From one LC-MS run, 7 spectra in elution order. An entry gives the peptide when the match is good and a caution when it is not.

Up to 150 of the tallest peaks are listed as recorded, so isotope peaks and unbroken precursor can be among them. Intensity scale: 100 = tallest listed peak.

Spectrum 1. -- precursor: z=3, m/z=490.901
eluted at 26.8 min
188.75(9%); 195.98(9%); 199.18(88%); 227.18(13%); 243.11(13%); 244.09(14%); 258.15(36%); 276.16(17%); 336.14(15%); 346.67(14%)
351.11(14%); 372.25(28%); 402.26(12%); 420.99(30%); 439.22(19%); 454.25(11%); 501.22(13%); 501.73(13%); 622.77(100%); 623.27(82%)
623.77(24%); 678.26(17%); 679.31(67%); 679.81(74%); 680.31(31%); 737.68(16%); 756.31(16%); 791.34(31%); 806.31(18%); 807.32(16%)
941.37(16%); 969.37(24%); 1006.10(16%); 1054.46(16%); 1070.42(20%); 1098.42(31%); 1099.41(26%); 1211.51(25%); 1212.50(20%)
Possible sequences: {"ILNEM[+31.9898]RDQYEK": 0.85, "anything else": 0.15}
Mods: dioxidation on M5 | Precursor neutral mass: 1469.681 Da
Assigned peaks: 622.77 -> y9++ | 199.18 -> a2 | 623.27 -> y9++ M+1 | 679.81 -> y10++ M+1 | 679.31 -> y10++ | 258.15 -> y2-H2O | 680.31 -> y10++ M+2 | 623.77 -> y9++ M+2 | 439.22 -> y3 | 276.16 -> y2 | 244.09 -> int NE | 501.22 -> y7++ | 227.18 -> b2

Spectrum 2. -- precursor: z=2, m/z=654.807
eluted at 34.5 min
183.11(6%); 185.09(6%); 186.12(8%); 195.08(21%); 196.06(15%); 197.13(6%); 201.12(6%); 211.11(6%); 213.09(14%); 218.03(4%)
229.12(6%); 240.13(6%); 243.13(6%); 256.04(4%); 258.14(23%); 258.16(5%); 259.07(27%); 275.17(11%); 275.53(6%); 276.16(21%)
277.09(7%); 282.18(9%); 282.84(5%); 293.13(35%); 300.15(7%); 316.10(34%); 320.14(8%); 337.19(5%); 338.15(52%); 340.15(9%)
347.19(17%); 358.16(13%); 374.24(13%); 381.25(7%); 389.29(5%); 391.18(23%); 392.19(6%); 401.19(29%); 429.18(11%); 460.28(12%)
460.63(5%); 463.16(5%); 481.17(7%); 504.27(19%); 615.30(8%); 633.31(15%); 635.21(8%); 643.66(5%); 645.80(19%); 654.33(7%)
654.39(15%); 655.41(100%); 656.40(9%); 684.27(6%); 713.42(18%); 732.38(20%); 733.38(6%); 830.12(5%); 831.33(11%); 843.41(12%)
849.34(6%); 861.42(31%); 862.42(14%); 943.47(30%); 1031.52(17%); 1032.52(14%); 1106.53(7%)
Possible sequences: {"EM[+15.9949]GIEVEIDEK picked at isotope +1": 0.99}
Mods: oxidation on M2 | Precursor neutral mass: 1307.599 Da (M+1 peak)
Assigned peaks: 316.10 -> b3-H2O | 861.42 -> y7 | 259.07 -> b2-H2O | 258.14 -> y2-H2O | 391.18 -> y3 | 276.16 -> y2 | 732.38 -> y6 | 504.27 -> y4 | 1031.52 -> y9 | 633.31 -> y5 | 862.42 -> y7 M+1 | 1032.52 -> y9 M+1 | 213.09 -> b2-CH4SO | 358.16 -> int EVE | 843.41 -> y7-H2O | 429.18 -> b4-H2O | 340.15 -> int EVE-H2O | 615.30 -> y5-H2O | 300.15 -> int GIE | 277.09 -> b2 | 733.38 -> y6 M+1 | 392.19 -> y3 M+1

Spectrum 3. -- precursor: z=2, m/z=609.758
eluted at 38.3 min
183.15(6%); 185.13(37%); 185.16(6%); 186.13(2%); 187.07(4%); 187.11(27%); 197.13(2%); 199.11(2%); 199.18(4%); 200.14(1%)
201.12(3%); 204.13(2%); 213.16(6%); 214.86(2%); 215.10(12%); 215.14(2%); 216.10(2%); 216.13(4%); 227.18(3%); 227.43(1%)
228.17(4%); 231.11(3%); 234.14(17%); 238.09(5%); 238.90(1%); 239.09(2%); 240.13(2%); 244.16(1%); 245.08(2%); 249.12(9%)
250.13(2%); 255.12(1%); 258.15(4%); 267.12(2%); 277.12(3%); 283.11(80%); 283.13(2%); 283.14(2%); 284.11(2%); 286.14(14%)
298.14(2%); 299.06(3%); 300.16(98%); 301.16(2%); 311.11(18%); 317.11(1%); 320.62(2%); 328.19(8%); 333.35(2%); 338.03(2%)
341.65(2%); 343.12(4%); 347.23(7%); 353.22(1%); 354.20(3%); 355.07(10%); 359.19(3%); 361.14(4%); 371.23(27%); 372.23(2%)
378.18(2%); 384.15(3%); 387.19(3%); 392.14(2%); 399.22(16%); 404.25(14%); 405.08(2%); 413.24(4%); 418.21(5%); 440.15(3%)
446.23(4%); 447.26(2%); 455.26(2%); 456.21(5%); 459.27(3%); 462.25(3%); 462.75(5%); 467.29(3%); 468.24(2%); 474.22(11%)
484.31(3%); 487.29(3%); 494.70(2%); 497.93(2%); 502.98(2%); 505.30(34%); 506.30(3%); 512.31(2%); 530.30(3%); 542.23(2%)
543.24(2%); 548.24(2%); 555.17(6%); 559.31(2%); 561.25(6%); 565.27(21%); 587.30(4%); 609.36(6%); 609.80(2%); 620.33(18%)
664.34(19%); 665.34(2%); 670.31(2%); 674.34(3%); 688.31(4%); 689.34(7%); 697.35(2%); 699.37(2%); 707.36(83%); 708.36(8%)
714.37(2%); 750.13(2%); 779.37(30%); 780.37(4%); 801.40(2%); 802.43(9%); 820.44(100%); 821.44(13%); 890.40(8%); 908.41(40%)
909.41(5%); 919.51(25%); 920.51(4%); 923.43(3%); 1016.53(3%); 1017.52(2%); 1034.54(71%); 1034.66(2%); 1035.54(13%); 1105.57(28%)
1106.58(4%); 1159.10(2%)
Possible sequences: {"M[+31.9898]FEDVFNER": 0.80, "anything else": 0.20}
Precursor neutral mass: 1217.501 Da
Assigned peaks: 283.11 -> a2 | 908.41 -> y7 | 779.37 -> y6 | 565.27 -> y4 | 664.34 -> y5 | 311.11 -> b2 | 890.40 -> y7-H2O | 555.17 -> b4 | 909.41 -> y7 M+1 | 418.21 -> y3 | 780.37 -> y6 M+1 | 440.15 -> b3 | 284.11 -> a2 M+1 | 392.14 -> int FED | 283.14 -> y4++ | 548.24 -> y4-NH3 | 665.34 -> y5 M+1

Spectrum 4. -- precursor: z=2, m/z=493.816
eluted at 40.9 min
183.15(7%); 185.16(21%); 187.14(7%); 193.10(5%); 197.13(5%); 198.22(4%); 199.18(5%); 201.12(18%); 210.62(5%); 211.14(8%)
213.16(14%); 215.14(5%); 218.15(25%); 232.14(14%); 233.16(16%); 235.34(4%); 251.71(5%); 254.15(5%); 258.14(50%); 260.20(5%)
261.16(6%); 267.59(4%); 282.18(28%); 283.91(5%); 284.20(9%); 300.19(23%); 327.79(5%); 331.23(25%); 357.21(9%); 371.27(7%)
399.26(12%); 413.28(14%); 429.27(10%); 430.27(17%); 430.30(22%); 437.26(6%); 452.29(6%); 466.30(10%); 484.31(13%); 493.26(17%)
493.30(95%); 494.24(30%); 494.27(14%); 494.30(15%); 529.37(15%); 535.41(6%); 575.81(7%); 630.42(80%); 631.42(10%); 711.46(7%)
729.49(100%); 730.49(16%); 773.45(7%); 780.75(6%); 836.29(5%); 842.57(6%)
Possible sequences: {"SGIVTVVLAK": 0.99}
Mods: none | Precursor neutral mass: 985.617 Da
Assigned peaks: 729.49 -> y7 | 630.42 -> y6 | 258.14 -> b3 | 282.18 -> int VTV-H2O | 218.15 -> y2 | 331.23 -> y3 | 300.19 -> int VTV | 430.30 -> y4 | 185.16 -> int IV-CO | 201.12 -> y2-NH3 | 730.49 -> y7 M+1 | 529.37 -> y5 | 213.16 -> int IV | 413.28 -> y4-NH3 | 399.26 -> int VTVV | 631.42 -> y6 M+1 | 357.21 -> b4 | 284.20 -> int VLA | 842.57 -> y8

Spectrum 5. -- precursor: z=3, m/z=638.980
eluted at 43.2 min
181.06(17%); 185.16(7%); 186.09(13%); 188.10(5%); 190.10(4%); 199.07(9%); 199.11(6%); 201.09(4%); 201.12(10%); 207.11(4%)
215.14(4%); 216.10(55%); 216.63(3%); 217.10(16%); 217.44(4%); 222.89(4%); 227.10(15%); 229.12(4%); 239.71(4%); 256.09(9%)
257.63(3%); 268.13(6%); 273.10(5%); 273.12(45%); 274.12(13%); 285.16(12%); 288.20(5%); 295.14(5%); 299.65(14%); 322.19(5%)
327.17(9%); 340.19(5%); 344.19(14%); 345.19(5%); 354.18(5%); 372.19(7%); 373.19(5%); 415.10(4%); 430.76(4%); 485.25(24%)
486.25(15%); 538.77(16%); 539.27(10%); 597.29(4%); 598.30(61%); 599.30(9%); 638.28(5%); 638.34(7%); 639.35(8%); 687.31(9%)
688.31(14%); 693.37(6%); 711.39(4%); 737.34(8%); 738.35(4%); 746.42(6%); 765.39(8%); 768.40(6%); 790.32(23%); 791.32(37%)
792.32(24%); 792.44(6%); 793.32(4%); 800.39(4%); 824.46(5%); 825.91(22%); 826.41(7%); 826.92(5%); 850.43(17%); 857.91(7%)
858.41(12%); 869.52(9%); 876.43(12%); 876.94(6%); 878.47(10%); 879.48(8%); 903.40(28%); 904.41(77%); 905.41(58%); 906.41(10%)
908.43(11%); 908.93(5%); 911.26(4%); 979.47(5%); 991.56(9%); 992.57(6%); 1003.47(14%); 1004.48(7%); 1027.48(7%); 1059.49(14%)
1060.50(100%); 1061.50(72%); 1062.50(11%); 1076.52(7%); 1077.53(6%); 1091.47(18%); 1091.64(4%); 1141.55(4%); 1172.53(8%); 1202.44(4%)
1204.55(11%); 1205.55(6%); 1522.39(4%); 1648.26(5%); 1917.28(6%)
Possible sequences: {"VTDIM[+15.9949]RDEDLLP[+15.9949]FYR": 0.75, "anything else": 0.25}
Precursor neutral mass: 1913.918 Da
Assigned peaks: 598.30 -> y4 | 485.25 -> y3 | 825.91 -> y13-CH4SO++ | 1091.47 -> b9 | 486.25 -> y3 M+1 | 299.65 -> y4++ | 876.43 -> y14-CH4SO++ | 858.41 -> y13++ M+1 | 908.43 -> y14++ | 1204.55 -> b10 | 201.12 -> b2 | 599.30 -> y4 M+1 | 857.91 -> y13++ | 826.41 -> y13-CH4SO++ M+1 | 1205.55 -> b10 M+1 | 768.40 -> y12-CH4SO++ | 876.94 -> y14-CH4SO++ M+1 | 908.93 -> y14++ M+1 | 824.46 -> y6 | 800.39 -> y12++ | 711.39 -> y5

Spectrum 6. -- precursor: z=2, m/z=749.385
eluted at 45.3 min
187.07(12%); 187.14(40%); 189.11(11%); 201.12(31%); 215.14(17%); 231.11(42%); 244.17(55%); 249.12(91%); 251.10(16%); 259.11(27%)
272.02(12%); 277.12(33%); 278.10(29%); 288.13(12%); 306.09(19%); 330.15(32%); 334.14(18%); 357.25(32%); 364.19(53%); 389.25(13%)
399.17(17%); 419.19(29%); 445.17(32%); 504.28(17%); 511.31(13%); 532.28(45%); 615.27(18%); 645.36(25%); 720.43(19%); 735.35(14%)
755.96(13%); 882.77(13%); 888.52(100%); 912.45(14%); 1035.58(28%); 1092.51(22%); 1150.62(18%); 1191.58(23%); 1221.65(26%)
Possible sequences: {"EFADFP[+15.9949]AYAILPK": 0.30, "anything else": 0.70}
Precursor neutral mass: 1496.755 Da
Assigned peaks: 888.52 -> y8 | 249.12 -> a2 | 244.17 -> y2 | 532.28 -> int P[+15.9949]AYAI | 277.12 -> b2 | 445.17 -> b4-H2O | 357.25 -> y3 | 330.15 -> b3-H2O | 419.19 -> int P[+15.9949]AYA | 1035.58 -> y9 | 259.11 -> b2-H2O | 1221.65 -> y11 | 645.36 -> int P[+15.9949]AYAIL | 334.14 -> int FAD | 1150.62 -> y10 | 187.07 -> int AD

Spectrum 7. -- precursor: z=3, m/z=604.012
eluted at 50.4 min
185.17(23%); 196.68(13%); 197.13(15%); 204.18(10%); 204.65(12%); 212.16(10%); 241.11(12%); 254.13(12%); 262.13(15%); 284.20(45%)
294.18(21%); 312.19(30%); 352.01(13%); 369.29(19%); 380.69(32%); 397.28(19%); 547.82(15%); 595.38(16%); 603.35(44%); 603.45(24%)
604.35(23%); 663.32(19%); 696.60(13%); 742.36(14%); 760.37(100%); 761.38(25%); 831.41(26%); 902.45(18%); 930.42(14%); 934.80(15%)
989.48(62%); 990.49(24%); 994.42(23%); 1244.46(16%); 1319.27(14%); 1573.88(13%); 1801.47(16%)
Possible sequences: {"VALIPTLISAAPW[+15.9949]QASR": 0.70, "anything else": 0.30}
Precursor neutral mass: 1809.014 Da
Assigned peaks: 760.37 -> y6 | 989.48 -> y9 | 284.20 -> b3 | 380.69 -> y6++ | 312.19 -> int IPT | 831.41 -> y7 | 761.38 -> y6 M+1 | 990.49 -> y9 M+1 | 294.18 -> int IPT-H2O | 369.29 -> a4 | 397.28 -> b4 | 663.32 -> y5 | 902.45 -> y8 | 595.38 -> b6 | 742.36 -> y6-H2O

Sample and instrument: The biological material was derived from Chlorobaculum tepidum TLS. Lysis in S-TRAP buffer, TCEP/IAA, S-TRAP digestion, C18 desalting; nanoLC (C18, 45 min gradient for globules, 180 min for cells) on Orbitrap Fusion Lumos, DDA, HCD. Experimental condition: material: extracellular sulfur globules; time: 40 hours post incubation. Enzyme: trypsin. Precursor fragmentation: HCD.